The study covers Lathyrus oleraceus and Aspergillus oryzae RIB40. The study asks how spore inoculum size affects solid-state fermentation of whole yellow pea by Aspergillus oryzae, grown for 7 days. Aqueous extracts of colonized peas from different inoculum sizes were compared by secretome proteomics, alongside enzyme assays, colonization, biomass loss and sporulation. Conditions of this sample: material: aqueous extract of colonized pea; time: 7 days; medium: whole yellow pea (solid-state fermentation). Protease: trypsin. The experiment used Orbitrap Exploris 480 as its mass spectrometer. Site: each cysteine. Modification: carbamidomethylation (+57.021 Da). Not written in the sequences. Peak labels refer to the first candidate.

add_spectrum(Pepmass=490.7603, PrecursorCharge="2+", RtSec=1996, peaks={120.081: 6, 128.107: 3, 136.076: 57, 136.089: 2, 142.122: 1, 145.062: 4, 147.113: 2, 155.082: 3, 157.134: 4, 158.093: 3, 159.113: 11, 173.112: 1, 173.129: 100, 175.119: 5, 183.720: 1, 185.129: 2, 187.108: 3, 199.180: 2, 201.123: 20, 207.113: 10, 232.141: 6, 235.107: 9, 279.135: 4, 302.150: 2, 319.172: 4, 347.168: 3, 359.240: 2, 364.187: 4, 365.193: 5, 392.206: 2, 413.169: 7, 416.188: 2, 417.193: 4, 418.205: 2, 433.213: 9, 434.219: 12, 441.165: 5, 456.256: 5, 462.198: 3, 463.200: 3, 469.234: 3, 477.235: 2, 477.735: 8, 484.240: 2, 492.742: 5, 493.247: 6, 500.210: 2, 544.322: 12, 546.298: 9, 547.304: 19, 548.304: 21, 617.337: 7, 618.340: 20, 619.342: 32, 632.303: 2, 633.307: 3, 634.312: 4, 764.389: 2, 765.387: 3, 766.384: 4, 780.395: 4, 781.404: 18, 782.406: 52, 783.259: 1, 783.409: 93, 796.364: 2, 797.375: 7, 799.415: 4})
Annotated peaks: 175.119 = y1+ +R, 232.141 = y2+ +G, 319.172 = y3+ +S, 433.213 = y4+ +N, 546.298 = y5+ +I, 617.337 = y6+ +A, 780.395 = y7+ +Y, 201.123 = b2+ +SI, 364.187 = b3+ +Y, 548.304 = b5+ +AI, 158.093 = y1-NH3+, 302.150 = y3-NH3+, 416.188 = y4-NH3+, 173.129 = a2+, 136.076 = immonium Y
Candidates:
1) SIYAINSGR - confident, 99%
Mods: none; Chemical formula: C42H69N13O14; Monoisotopic mass: 979.5087 Da; Error: -2.7 ppm; Backbone bonds with an ion: 7 of 8; Source protein: Glucoamylase (glaA, P36914); Measured neutral mass: 979.506 Da